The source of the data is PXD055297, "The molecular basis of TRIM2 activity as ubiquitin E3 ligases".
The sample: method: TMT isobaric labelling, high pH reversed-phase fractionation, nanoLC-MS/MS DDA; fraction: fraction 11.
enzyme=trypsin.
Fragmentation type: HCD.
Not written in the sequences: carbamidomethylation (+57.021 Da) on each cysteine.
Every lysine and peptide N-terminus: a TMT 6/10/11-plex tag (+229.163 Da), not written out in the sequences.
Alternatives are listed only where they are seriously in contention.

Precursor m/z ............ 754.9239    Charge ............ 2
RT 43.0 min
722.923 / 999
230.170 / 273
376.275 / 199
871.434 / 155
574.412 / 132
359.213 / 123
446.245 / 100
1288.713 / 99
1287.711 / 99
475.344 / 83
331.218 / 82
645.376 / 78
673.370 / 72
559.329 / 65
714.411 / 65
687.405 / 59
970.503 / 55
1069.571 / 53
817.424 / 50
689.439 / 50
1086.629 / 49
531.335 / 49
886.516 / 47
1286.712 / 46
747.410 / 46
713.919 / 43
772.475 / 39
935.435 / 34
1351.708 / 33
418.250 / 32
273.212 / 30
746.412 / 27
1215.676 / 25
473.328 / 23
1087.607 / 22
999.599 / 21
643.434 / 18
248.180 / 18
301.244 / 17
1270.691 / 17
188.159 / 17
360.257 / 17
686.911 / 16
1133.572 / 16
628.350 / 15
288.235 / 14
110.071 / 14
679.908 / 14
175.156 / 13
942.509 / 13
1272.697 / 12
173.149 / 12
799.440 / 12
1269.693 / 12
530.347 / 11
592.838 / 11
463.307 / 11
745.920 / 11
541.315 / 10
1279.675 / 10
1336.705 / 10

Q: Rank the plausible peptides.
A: ESLNM[Oxidation]DVVK
Probability: 99%

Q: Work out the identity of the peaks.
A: 230.170 is cleaved tag, 331.218 is a1, 359.213 is b1, 376.275 is y1, 418.250 is a2, 446.245 is b2, 475.344 is y2, 531.335 is a3, 541.315 is b3-H2O, 559.329 is b3, 574.412 is y3, 645.376 is a4, 673.370 is b4, 689.439 is y4, 722.923 is parent-CH4SO++, 745.920 is parent-H2O++, 746.412 is parent-NH3++, 772.475 is y5-CH4SO, 871.434 is b6-CH4SO, 886.516 is y6-CH4SO, 935.435 is b6, 970.503 is b7-CH4SO, 999.599 is y7-CH4SO, 1069.571 is b8-CH4SO, 1086.629 is y8-CH4SO, 1133.572 is b8

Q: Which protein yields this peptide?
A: Kinesin light chain 1 (Klc1, O88447, Mus musculus), residues 522 to 530.